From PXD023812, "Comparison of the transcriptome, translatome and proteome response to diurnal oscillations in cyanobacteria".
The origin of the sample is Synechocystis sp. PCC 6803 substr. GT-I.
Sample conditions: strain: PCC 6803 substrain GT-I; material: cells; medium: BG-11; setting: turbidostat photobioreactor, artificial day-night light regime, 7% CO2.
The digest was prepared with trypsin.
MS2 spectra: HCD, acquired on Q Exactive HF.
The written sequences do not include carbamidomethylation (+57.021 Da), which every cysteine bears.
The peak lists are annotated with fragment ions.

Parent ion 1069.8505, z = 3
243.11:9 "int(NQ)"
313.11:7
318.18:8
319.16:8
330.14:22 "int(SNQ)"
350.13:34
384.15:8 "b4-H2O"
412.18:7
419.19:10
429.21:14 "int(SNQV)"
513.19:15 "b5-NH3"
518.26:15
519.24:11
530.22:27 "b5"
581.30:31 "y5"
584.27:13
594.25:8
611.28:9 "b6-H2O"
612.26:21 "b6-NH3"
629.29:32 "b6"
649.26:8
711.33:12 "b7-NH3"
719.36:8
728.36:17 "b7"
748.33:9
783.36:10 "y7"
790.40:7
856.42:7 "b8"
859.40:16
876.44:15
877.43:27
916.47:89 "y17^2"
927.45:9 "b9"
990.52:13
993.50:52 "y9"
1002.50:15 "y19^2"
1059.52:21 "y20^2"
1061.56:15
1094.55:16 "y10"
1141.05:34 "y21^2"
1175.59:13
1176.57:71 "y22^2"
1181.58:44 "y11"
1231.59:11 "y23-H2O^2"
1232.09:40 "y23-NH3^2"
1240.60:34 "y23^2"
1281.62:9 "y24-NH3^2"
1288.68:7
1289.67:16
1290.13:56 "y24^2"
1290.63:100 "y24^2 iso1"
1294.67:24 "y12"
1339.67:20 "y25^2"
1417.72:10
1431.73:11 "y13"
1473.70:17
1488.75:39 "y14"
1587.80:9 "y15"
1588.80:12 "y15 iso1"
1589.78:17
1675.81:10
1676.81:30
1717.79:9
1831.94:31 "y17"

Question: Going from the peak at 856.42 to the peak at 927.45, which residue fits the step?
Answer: They sit 71.03 apart, and that matches alanine (A) (residue mass 71.04).

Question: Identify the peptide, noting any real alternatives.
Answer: {"AESNQVVQAYNGDPFVGHLSTPISDSAFTR": "secure, 99%"}

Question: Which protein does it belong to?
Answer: Photosystem I reaction center subunit XI (psaL, P37277), residues 2 to 31.

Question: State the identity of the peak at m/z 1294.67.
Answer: The peak at m/z 1294.67 is y12: the last 12 residues (LSTPISDSAFTR), charge 1+.